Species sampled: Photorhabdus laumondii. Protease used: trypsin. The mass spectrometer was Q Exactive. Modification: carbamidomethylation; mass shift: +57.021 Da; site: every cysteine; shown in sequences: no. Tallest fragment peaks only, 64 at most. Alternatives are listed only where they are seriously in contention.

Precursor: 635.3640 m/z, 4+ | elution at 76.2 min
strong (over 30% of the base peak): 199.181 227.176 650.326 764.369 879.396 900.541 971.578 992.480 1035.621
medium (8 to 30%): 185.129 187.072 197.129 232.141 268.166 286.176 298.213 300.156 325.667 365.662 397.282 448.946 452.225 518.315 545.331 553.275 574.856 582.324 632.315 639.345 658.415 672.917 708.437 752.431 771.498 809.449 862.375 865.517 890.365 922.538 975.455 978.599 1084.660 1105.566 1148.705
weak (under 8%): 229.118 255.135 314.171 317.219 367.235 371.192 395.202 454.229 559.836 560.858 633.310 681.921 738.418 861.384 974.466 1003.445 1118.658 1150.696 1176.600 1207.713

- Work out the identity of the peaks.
  y2 = 232.141; y3 = 395.202; y4 = 452.225; y5 = 553.275; y6 = 650.326; y6++ = 325.667; y7 = 764.369; y8 = 879.396; y9 = 992.480; y10 = 1105.566; y11 = 1176.600; b2 = 227.176; b3 = 298.213; b4 = 397.282; b9 = 865.517; b10 = 978.599; b11 = 1035.621; b11++ = 518.315; b12 = 1148.705; b12++ = 574.856; b14++ = 681.921; y6-H2O = 632.315; y8-H2O = 861.384; y8-NH3 = 862.375; y9-H2O = 974.466; y9-NH3 = 975.455; b7-H2O++ = 367.235; b14-H2O++ = 672.917; b15-H2O++ = 708.437; a2 = 199.181; internal LA = 185.129; internal EG = 187.072; internal LD = 229.118; internal LTA-H2O = 268.166; internal LTA = 286.176; internal PEGGI = 454.229; y6-H2O iso1 = 633.310

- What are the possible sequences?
  LLAVKPEGGIGLLTAILDNPTGYGR
P(correct): 0.99
Could also be: none in contention